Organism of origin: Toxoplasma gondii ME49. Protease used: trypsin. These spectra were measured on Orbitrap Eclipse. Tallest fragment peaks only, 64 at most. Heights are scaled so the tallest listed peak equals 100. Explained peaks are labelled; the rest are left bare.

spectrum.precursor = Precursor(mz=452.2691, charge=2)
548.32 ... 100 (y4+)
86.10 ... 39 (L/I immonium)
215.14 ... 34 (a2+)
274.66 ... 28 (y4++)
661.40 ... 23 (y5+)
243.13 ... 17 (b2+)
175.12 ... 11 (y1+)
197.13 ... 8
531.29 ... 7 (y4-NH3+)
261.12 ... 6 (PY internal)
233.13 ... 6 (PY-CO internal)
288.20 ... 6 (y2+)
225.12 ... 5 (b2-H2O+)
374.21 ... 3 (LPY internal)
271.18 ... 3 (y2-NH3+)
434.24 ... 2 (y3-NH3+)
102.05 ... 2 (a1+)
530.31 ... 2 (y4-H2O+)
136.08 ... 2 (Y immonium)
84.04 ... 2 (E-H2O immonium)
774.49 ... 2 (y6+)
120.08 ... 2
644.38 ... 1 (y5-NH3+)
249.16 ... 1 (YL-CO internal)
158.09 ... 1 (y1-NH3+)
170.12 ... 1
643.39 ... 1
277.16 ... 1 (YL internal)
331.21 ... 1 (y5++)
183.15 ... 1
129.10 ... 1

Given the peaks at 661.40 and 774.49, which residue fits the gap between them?
The residue mass of leucine or isoleucine (L/I) is 113.08, which matches the gap of 113.09.

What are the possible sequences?
ELLPYLR 99%

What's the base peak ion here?
Peak at m/z 548.32, assigned y4+: the last 4 residues (PYLR), charge 1+.

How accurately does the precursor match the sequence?
The theoretical value, m/z 452.2686, yields a relative error of +1.2 ppm.

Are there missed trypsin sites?
Missed cleavages: none.

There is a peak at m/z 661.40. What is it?
m/z 661.40 corresponds to y5+, i.e. the last 5 residues (LPYLR), charge 1+.